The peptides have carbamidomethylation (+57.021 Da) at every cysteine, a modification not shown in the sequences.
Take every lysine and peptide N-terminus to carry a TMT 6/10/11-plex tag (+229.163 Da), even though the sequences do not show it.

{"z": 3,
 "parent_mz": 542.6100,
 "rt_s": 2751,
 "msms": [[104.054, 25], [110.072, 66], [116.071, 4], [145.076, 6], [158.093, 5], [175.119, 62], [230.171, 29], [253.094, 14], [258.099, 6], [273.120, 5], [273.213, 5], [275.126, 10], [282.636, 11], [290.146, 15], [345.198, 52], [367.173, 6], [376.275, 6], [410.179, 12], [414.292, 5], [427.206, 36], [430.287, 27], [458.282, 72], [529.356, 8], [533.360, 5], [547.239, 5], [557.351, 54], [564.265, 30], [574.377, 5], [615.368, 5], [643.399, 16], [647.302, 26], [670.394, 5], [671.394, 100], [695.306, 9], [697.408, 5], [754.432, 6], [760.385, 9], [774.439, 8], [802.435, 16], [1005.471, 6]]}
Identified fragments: 175.119 [y1], 290.146 [y2], 427.206 [y3], 564.265 [y4], 282.636 [y4^2], 345.198 [b1], 458.282 [b2], 557.351 [b3], 671.394 [b4], 802.435 [b5], 158.093 [y1-NH3], 273.120 [y2-NH3], 410.179 [y3-NH3], 547.239 [y4-NH3], 647.302 [y5-CH4SO], 760.385 [y6-CH4SO], 1005.471 [y8-CH4SO], 430.287 [a2], 529.356 [a3], 643.399 [a4], 774.439 [a5], 253.094 [HD internal], 275.126 [HH internal], 104.054 [immonium M], 110.072 [immonium H], 230.171 [whole tag]
Candidates: {"DIVNMLM[+15.9949]HHDR": "likely", "DIVNM[+15.9949]LMHHDR": "unlikely"}
Same sequence; the site is what is uncertain.

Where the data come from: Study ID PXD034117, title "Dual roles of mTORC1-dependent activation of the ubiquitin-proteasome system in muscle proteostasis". Organism of origin: Mus musculus. Sample conditions: material: skeletal muscle. The digesting enzyme was trypsin. The instrument in this experiment was Q Exactive HF.